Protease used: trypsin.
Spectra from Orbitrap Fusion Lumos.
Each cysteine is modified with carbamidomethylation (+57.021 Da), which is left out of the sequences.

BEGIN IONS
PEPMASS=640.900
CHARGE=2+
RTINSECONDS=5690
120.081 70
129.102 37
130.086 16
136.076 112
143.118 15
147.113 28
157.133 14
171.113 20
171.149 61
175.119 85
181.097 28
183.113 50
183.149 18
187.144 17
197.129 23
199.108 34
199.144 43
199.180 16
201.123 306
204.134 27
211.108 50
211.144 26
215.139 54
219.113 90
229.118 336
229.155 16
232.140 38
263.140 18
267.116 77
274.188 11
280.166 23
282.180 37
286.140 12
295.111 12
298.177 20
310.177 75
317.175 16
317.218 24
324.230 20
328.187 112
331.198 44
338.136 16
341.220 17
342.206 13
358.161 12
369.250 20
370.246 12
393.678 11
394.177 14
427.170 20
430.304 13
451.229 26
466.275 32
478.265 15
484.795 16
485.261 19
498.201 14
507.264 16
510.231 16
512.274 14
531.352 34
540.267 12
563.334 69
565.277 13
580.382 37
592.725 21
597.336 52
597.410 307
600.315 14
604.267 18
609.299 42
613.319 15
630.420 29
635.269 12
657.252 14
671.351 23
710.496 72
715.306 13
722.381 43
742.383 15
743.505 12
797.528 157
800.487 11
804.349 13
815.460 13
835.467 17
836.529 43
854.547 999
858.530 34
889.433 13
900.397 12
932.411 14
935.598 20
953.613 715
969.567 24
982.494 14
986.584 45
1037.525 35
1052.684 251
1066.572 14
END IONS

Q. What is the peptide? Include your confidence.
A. EVVVGSLPLLVR, 99%

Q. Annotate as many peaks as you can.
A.
int. VV-CO	171.149
y1	175.119
int. LP-CO	183.149
int. VV	199.144
a2	201.123
b2-H2O	211.108
int. LP	211.144
b2	229.118
y2	274.188
int. SLP-H2O	280.166
int. SLP	298.177
b3-H2O	310.177
int. LPL	324.230
b3	328.187
y3-NH3	370.246
y5-NH3	580.382
y5	597.410
y6	710.496
y7	797.528
y8-H2O	836.529
y8	854.547
y9-H2O	935.598
y9	953.613
y10	1052.684
Likely also present: YMQDLVTLLGK/2 at m/z 640.85, with y1 147.113, y2 204.134, b2 295.111, y3 317.218, y4 430.304, y5 531.352, y6 630.420, y7 743.505, y8 858.530, y9 986.584